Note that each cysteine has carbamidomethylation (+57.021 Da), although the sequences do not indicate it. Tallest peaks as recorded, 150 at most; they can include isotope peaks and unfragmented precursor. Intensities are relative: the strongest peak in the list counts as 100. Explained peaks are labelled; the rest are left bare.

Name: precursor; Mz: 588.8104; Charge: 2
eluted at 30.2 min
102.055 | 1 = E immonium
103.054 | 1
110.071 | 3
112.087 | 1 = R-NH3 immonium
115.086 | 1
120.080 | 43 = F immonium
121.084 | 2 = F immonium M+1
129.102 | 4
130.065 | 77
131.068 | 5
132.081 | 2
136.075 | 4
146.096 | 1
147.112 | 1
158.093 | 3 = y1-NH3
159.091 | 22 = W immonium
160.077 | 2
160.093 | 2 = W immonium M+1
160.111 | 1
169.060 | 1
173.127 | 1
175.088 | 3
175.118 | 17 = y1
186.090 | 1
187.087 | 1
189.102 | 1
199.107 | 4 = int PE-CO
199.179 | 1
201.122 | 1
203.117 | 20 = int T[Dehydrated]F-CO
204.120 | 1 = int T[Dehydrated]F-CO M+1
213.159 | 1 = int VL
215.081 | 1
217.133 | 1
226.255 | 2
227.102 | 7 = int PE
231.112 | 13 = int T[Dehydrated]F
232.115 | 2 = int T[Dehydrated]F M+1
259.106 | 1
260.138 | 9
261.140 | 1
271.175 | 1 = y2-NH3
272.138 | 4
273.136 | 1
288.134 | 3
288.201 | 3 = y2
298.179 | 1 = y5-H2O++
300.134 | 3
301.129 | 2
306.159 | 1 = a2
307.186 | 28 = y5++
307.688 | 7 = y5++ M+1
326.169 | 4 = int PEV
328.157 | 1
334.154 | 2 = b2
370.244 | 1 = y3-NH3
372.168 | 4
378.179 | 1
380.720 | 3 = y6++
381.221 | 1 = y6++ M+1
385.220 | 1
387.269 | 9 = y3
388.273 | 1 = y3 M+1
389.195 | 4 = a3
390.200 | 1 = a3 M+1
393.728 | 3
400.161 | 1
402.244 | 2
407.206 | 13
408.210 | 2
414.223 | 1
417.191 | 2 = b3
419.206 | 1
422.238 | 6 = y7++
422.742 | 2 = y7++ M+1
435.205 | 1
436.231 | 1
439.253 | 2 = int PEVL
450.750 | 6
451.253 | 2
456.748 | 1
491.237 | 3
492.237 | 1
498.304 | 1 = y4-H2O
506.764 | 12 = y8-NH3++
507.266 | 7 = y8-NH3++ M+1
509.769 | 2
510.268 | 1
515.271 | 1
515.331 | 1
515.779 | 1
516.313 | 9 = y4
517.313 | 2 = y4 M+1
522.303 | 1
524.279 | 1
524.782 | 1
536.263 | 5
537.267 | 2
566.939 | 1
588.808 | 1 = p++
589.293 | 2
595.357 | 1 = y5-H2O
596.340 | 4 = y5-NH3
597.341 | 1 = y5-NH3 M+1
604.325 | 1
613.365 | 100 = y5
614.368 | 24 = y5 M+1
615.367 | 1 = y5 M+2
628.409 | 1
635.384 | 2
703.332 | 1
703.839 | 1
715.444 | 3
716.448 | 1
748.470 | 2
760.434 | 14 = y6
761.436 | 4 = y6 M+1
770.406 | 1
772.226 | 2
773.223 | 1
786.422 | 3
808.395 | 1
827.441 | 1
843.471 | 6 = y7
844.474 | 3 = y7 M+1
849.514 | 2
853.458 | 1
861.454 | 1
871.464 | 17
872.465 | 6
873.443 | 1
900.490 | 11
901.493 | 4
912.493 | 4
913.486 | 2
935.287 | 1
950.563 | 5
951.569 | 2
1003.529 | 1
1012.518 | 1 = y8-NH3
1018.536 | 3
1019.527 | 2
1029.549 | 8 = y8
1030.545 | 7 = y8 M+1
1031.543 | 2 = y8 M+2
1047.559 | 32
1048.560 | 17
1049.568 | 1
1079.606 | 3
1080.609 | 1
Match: FWT[Dehydrated]FPEVLR (confidence 90%)
PTMs: dehydration on T3
Formula: C60H81N13O12
Cleavages seen: 8 of 8
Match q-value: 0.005
Neutral mass: 1175.606 Da

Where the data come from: Proteolytic enzyme: trypsin. Instrument | Orbitrap Exploris 480.